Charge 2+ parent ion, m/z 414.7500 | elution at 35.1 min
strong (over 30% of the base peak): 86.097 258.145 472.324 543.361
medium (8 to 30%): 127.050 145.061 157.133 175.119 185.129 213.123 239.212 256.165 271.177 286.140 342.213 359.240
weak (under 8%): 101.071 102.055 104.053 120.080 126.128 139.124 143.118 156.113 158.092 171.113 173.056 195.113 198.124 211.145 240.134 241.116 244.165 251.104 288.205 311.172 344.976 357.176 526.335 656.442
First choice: (cam)-DLALAIR
Confidence in the match: probable
Other possibilities: none
Theoretical neutral mass: 827.4865 Da
Mass error: -1.3 ppm
Explained intensity: 82%
Measured neutral mass: 827.485 Da
Residues whose order the peaks leave open: none
Annotated peaks:
y1 175.119
y2 288.205
y3 359.240
y4 472.324
y5 543.361
y6 656.442
b1 173.056
b2 286.140
b3 357.176
y1-NH3 158.092
y2-NH3 271.177
y3-NH3 342.213
y5-NH3 526.335
a1 145.061
a2 258.145
internal-LA-CO 157.133
internal-LA 185.129
internal-ALA 256.165
Imm-L/I 86.097

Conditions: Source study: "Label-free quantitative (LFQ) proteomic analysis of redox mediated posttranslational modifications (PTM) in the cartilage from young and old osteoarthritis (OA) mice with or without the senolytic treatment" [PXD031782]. The sample is from Mus musculus. Experimental condition: strain: C57BL/6; material: knee joint cartilage; health: osteoarthritis (anterior cruciate ligament transection). For digestion, trypsin was used. The data come from Q Exactive HF.